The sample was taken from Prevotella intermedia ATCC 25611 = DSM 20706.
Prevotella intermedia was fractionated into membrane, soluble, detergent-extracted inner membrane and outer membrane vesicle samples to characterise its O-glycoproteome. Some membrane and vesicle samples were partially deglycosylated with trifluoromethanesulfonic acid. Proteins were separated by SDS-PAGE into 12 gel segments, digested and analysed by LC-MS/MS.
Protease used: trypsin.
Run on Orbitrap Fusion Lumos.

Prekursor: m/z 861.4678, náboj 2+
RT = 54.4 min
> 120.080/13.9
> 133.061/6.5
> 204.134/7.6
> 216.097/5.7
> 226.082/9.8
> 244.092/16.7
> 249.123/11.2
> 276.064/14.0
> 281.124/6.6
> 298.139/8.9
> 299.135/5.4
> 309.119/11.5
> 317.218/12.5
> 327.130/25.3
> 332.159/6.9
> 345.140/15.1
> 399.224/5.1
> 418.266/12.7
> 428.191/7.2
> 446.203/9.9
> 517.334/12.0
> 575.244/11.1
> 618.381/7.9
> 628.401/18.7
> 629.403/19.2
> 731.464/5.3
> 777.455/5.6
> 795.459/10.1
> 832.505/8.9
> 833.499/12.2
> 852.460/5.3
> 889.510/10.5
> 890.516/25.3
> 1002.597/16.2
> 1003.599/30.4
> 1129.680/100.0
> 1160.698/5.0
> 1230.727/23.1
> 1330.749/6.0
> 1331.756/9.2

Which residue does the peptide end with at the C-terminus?
Lysine, i.e. K.

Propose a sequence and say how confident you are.
ENTFTPSLTLTSILGK (almost certain)

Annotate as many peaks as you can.
204.13 = y2; 317.22 = y3; 517.33 = y5; 618.38 = y6; 731.46 = y7; 832.51 = y8; 1129.68 = y11; 1230.73 = y12; 244.09 = b2; 345.14 = b3; 226.08 = b2-H2O; 327.13 = b3-H2O; 575.24 = b5-H2O; 216.10 = a2; 852.46 = prec-H2O++; 249.12 = int TF; 399.22 = int TPSL; 120.08 = imm(F)

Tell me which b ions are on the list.
b2 and b3.